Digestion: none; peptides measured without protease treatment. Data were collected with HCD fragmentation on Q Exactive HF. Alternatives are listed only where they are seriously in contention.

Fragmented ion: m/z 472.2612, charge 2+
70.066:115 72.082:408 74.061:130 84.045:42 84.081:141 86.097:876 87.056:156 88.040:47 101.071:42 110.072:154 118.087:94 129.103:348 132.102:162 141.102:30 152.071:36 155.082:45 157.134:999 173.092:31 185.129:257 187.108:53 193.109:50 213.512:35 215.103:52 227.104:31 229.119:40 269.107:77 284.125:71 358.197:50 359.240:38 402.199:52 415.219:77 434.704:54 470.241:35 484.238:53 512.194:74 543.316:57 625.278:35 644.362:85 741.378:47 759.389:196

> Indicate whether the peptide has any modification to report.
No, there is none to report.

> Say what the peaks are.
157.13 -> a2; 86.10 -> L/I immonium; 185.13 -> b2; 759.39 -> y7; 132.10 -> y1; 84.08 -> K-NH3 immonium; 74.06 -> T immonium; 70.07 -> P immonium; 644.36 -> y6; 415.22 -> y4; 284.13 -> GPE internal; 543.32 -> y5; 402.20 -> DTKG internal; 358.20 -> y3; 741.38 -> y7-H2O; 88.04 -> D immonium; 155.08 -> GP internal; 84.05 -> E-H2O immonium; 229.12 -> LD internal; 227.10 -> PE internal

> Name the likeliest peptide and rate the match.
{"ALDTKGPEI": "99%"}

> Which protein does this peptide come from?
Pyruvate kinase PKM (PKM, P14618), residues 111 to 119; the same sequence is also encoded elsewhere (other genes: 1).